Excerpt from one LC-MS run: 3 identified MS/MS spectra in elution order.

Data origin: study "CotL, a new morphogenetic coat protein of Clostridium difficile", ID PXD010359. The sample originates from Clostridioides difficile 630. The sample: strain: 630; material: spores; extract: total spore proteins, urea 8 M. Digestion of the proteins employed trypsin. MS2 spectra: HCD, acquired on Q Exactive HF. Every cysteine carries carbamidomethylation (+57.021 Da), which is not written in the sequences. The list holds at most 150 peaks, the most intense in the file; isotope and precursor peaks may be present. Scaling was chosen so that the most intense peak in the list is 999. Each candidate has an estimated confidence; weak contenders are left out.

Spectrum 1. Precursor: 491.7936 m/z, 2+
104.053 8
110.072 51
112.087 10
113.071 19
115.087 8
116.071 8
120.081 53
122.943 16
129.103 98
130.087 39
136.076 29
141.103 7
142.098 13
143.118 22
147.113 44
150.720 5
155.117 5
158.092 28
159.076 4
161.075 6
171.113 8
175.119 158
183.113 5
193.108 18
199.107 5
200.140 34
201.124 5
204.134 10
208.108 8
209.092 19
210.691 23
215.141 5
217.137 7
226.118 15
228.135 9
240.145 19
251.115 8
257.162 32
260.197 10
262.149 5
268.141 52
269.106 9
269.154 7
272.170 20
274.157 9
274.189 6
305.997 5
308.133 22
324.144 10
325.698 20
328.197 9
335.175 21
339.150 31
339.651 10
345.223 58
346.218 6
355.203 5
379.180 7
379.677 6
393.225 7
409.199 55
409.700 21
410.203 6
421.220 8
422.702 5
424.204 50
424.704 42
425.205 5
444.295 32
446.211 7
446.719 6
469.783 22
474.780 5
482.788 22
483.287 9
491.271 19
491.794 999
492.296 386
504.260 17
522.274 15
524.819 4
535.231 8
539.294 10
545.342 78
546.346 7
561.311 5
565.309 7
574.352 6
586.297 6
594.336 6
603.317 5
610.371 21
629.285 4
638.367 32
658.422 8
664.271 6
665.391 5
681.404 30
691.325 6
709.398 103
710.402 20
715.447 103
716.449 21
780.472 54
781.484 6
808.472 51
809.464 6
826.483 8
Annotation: 175.119 y1, 274.189 y2, 345.223 y3, 444.295 y4, 545.342 y5, 658.422 y6, 715.447 y7, 268.141 b2, 539.294 b5, 638.367 b6, 709.398 b7, 355.203 b7^2+, 808.472 b8, 158.092 y1-NH3, 257.162 y2-NH3, 328.197 y3-NH3, 251.115 b2-NH3, 308.133 b3-NH3, 421.220 b4-NH3, 522.274 b5-NH3, 240.145 a2, 610.371 a6, 681.404 a7, 780.472 a8, 482.788 prec-H2O^2+, 491.794 prec^2+, 143.118 internal GL-CO, 171.113 internal GL, 183.113 internal TV-H2O, 201.124 internal TV, 215.141 internal LT, 112.087 imm(R-NH3), 483.287 prec-H2O^2+ M+1, 492.296 prec^2+ M+1, 546.346 y5 M+1, 710.402 b7 M+1, 716.449 y7 M+1
Suggested sequence: (-17.03)-QRGLTVAVR [0.99]
Explained intensity: 69%
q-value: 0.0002
Order not shown by the fragments: Q1-R2

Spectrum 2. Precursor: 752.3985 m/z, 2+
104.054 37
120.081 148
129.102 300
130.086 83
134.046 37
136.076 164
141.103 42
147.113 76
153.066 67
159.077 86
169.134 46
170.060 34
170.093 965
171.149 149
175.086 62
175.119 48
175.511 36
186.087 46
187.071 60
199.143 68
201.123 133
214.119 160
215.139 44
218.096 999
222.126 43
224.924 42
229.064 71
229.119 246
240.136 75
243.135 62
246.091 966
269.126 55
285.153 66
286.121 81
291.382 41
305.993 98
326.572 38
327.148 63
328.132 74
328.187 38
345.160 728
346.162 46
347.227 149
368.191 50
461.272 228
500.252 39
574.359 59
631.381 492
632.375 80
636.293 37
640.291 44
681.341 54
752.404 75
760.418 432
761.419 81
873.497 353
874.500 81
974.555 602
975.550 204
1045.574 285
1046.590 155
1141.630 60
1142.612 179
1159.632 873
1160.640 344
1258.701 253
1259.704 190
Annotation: 147.113 y1, 347.227 y3, 461.272 y4, 574.359 y5, 631.381 y6, 760.418 y7, 873.497 y8, 974.555 y9, 1045.574 y10, 1159.632 y11, 1258.701 y12, 246.091 b2, 345.160 b3, 129.102 y1-H2O, 130.086 y1-NH3, 1141.630 y11-H2O, 1142.612 y11-NH3, 229.064 b2-NH3, 327.148 b3-H2O, 328.132 b3-NH3, 218.096 a2, 159.077 internal EG-CO, 186.087 internal NA, 187.071 internal EG, 201.123 internal SL, 214.119 internal VN, 215.139 internal TI, 243.135 internal IE, 104.054 imm(M), 346.162 b3 M+1, 761.419 y7 M+1, 874.500 y8 M+1, 975.550 y9 M+1, 1160.640 y11 M+1, 1259.704 y12 M+1
Suggested sequence: NMVNATIEGLNSLK [0.99]
Explained intensity: 73%
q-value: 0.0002
Order not shown by the fragments: N1-M2, S12-L13

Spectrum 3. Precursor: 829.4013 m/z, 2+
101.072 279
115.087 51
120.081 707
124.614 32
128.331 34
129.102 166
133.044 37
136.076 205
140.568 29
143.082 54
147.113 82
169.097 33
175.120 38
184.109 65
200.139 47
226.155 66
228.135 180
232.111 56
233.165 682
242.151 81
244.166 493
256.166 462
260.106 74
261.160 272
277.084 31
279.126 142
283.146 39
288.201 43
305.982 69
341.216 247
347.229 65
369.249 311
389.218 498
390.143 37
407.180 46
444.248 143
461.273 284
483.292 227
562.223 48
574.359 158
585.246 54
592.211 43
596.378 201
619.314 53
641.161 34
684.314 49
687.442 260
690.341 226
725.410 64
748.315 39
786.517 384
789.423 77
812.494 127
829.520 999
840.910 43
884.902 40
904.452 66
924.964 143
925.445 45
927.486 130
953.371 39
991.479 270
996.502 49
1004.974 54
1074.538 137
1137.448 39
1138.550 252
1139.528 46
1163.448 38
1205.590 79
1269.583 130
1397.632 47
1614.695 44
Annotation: 147.113 y1, 244.166 y2, 619.314 y5, 690.341 y6, 789.423 y7, 904.452 y8, 991.479 y9, 1138.550 y10, 1269.583 y11, 1397.632 y12, 261.160 b2, 389.218 b3, 129.102 y1-H2O, 226.155 y2-H2O, 1205.590 y11-CH4SO, 233.165 a2, 101.072 imm(Q), 120.081 imm(F)
Suggested sequence: FIQMFSDVAM(+15.99)EVPK [0.99]
Explained intensity: 41%
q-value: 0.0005
Order not shown by the fragments: F1-I2, M10-V12